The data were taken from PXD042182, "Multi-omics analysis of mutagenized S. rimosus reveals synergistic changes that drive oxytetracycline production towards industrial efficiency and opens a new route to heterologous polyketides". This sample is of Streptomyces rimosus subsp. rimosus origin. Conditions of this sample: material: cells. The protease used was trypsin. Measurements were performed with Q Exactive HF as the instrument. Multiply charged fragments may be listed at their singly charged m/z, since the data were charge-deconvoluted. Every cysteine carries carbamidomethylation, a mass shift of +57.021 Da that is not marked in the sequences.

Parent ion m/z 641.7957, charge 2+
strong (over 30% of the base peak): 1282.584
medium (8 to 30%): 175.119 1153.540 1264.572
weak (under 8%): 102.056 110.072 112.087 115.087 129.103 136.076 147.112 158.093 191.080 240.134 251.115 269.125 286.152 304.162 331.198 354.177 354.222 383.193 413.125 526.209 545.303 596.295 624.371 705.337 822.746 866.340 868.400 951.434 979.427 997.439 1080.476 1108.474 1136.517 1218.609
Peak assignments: 175.119 = y1+, 304.162 = y2+, 545.303 = y4+, 705.337 = y5+, 868.400 = y6+, 997.439 = y7+, 1153.540 = y8+, 286.152 = b2+, 866.340 = b6+, 979.427 = b7+, 1108.474 = b8+, 158.093 = y1-NH3+, 1136.517 = y8-NH3+, 269.125 = b2-NH3+, 102.056 = a1+, 951.434 = a7+, 1080.476 = a8+, 1282.584 = p+, 112.087 = imm R-NH3, 136.076 = imm Y
Ranking: {"EREYCQIER": "99%"}
PTMs: only the fixed ones
Chemical formula: C52H83N17O19S
Calculated monoisotopic mass: 1281.5772 Da
Mass error: -0.3 ppm
Explained intensity: 78%
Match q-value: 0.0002
Species: Streptomyces rimosus
Measured neutral mass: 1281.577 Da
Order taken from the database: none